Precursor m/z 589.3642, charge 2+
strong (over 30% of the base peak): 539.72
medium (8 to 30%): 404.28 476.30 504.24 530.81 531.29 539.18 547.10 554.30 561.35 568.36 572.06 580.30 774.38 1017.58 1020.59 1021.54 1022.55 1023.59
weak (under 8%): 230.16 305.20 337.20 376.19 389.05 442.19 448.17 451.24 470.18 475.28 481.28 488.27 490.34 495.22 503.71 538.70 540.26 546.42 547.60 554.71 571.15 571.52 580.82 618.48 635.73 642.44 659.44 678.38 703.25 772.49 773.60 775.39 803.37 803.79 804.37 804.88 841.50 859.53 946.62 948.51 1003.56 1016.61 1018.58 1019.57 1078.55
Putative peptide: (+304.21)-VAALLSSGR (0.90)
PTMs: a TMTpro tag on the N-terminus | Chemical formula: C45[13C]7H93N13[15N]2O15 | Theoretical neutral mass: 1176.7151 Da | Precursor error: -1.1 ppm | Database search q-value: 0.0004 | Organism: Streptomyces formicae | Neutral mass: 1176.714 Da | Stretches of unproven order: none
Fragment matches:
y8+: 774.38
precursor-H2O++: 580.30
b1+: 404.28
b2+: 475.28
b5+: 772.49
b3+: 546.42
a1+: 376.19
b4+: 659.44
b7+: 946.62
b6+: 859.53
y7+: 703.25
b6-H2O+: 841.50
b8+: 1003.56
b5+ isotope: 773.60
y8+ isotope: 775.39

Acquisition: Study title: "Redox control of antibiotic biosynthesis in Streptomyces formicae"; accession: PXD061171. The sample was sourced from Streptomyces formicae. The sample: material: whole-cell biomass; medium: SFM agar; time: 5 days growth. The peptides result from digestion with trypsin. The peptide ions were fragmented by CID; the mass spectrometer was Orbitrap Eclipse. Fragments were measured at unit resolution, so match them within 0.5 m/z.